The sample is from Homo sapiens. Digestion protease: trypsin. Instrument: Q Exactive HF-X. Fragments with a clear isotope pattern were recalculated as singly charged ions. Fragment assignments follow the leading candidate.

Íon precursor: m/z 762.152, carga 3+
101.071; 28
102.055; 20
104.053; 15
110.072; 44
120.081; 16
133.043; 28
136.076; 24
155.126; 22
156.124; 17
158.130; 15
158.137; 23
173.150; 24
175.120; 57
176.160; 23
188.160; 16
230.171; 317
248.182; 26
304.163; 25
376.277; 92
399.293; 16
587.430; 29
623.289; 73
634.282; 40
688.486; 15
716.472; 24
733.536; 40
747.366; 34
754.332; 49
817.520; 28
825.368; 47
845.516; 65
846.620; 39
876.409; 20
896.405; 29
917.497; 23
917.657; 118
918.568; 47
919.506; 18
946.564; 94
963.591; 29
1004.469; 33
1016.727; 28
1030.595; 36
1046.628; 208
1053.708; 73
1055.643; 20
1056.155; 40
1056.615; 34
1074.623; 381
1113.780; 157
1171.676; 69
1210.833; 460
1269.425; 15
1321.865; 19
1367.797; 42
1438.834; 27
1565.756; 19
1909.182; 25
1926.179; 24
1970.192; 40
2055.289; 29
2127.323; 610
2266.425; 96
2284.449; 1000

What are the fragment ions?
{"2284.45": "prec", "1210.83": "y7", "1074.62": "b5", "230.17": "tag ion", "1046.63": "a5", "1113.78": "y6", "917.66": "y4", "946.56": "b4", "376.28": "y1", "1171.68": "b6", "845.52": "b3", "918.57": "a4", "1367.80": "b8", "733.54": "y2", "846.62": "y3", "1056.62": "b5-H2O", "587.43": "b1", "1016.73": "y5", "101.07": "immonium Q", "817.52": "a3", "1438.83": "b9", "1909.18": "b11", "716.47": "b2", "102.06": "immonium E", "1321.87": "y8-NH3"}

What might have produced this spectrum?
{"(tmt)-K(tmt)EETQPPVALK(tmt)K(tmt)": 0.99}

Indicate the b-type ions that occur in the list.
b1, b2, b3, b4, b5, b6, b8, b9 and b11.